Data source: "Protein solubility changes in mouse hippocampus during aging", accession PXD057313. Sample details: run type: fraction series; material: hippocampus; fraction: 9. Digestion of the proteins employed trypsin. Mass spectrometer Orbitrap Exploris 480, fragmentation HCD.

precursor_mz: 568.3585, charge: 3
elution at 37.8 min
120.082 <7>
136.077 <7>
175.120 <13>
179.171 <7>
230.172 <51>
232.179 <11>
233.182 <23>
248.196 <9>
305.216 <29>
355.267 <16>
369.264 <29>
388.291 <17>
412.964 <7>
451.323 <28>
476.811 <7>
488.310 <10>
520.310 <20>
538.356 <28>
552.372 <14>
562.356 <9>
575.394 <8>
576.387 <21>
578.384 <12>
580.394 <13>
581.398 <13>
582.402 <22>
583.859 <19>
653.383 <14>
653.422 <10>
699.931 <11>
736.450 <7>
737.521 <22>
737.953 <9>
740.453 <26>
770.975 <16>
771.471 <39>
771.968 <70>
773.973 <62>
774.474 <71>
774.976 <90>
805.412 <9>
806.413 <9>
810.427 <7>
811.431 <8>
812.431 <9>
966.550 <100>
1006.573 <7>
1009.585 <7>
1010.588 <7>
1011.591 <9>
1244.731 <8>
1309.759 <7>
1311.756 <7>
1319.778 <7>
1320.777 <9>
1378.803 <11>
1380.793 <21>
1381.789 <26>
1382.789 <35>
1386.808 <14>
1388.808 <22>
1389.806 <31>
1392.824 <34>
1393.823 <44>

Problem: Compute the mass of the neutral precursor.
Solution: 1702.054 Da; that is (m/z − 1.00728) times 3.

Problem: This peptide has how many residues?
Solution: It contains 7 residues.

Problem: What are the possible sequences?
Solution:
1. (+304.21)-K(+304.21)PESTTK(+304.21) [0.98]

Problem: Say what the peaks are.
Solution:
451.323: y1
552.372: y2
653.422: y3
740.453: y4
966.550: y6
737.521: b1
369.264: b1^2
562.356: prec-H2O^3
305.216: cleaved tag

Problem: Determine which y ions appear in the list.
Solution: y1, y2, y3, y4 and y6.

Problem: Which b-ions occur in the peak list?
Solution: b1.

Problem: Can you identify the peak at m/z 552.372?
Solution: Assignment for m/z 552.372: y2, i.e. the last 2 residues (TK), charge 1+.

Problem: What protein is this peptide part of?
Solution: ubiquitinyl hydrolase 1 (Usp31, E9Q6Y8), residues 1011 to 1017.